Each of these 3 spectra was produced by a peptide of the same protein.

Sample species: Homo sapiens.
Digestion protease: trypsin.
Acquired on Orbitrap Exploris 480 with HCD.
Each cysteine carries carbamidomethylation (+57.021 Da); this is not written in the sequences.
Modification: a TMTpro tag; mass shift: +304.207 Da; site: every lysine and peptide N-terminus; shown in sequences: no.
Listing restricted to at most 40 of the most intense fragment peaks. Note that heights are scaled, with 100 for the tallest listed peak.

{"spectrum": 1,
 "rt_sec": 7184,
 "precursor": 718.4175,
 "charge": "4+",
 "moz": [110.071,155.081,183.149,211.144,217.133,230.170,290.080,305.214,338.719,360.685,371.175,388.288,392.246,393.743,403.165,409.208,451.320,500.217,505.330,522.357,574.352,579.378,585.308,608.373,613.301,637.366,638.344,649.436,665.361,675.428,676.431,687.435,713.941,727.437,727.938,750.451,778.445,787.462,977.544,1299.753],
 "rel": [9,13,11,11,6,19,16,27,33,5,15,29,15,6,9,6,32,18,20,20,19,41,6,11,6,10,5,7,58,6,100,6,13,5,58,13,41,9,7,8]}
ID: SLCIPFKPLCELQPGAK (99%)
Peak labels: 451.320 -> y1 +K, 522.357 -> y2 +A, 579.378 -> y3 +G, 676.431 -> y4 +P, 338.719 -> y4^2+, 392.246 -> b1 +S, 505.330 -> b2 +L, 665.361 -> b3 +C, 778.445 -> b4 +I, 727.938 -> b7^2+ +PFK, 977.544 -> b11^2+, 787.462 -> y5-17, 637.366 -> a3, 750.451 -> a4, 155.081 -> int. PG, 183.149 -> int. IP-28, 211.144 -> int. IP, 290.080 -> int. CE, 371.175 -> int. CIP, 403.165 -> int. LCE, 500.217 -> int. PLCE, 613.301 -> int. PLCEL, 305.214 -> cleaved tag

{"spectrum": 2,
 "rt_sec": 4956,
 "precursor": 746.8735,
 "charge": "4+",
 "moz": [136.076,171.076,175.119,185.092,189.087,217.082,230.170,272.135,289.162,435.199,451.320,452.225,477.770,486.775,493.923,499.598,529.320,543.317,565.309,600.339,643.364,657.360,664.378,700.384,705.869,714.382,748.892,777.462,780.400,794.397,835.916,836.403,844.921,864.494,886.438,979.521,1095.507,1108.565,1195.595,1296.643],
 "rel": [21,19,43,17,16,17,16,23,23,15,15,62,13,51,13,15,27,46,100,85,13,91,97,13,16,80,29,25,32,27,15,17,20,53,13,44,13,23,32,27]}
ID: ERPTPSLNNNCTTSEDSLVLYNR (99%)
Peak labels: 175.119 -> y1 +R, 289.162 -> y2 +N, 452.225 -> y3 +Y, 565.309 -> y4 +L, 664.378 -> y5 +V, 777.462 -> y6 +L, 864.494 -> y7 +S, 979.521 -> y8 +D, 1108.565 -> y9 +E, 1195.595 -> y10 +S, 1296.643 -> y11 +T, 486.775 -> b6^2+, 543.317 -> b7^2+ +L, 600.339 -> b8^2+ +N, 657.360 -> b9^2+ +N, 714.382 -> b10^2+ +N, 794.397 -> b11^2+ +C, 844.921 -> b12^2+ +T, 272.135 -> y2-17, 435.199 -> y3-17, 477.770 -> b6-18^2+, 705.869 -> b10-17^2+, 835.916 -> b12-18^2+, 836.403 -> b12-17^2+, 886.438 -> b13-18^2+, 1095.507 -> b17-18^2+, 171.076 -> int. TS-18, 185.092 -> int. PS, 189.087 -> int. TS, 217.082 -> int. SE, 136.076 -> Y immonium

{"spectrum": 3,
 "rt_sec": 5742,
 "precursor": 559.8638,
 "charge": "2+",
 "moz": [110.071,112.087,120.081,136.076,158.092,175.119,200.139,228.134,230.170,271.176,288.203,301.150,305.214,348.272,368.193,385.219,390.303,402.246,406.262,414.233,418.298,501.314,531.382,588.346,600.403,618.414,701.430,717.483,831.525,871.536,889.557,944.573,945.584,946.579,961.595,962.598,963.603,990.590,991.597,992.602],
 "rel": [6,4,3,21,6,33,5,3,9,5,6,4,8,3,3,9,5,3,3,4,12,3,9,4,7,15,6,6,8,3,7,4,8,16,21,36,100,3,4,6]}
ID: LLSVNIR (99%)
Peak labels: 175.119 -> y1 +R, 288.203 -> y2 +I, 402.246 -> y3 +N, 501.314 -> y4 +V, 588.346 -> y5 +S, 701.430 -> y6 +L, 418.298 -> b1 +L, 531.382 -> b2 +L, 618.414 -> b3 +S, 717.483 -> b4 +V, 831.525 -> b5 +N, 158.092 -> y1-17, 271.176 -> y2-17, 385.219 -> y3-17, 600.403 -> b3-18, 390.303 -> a1, 301.150 -> int. SVN, 414.233 -> int. LSVN, 112.087 -> R-17 immonium, 305.214 -> cleaved tag

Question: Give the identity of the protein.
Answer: Bifunctional glutamate/proline--tRNA ligase (EPRS1, P07814).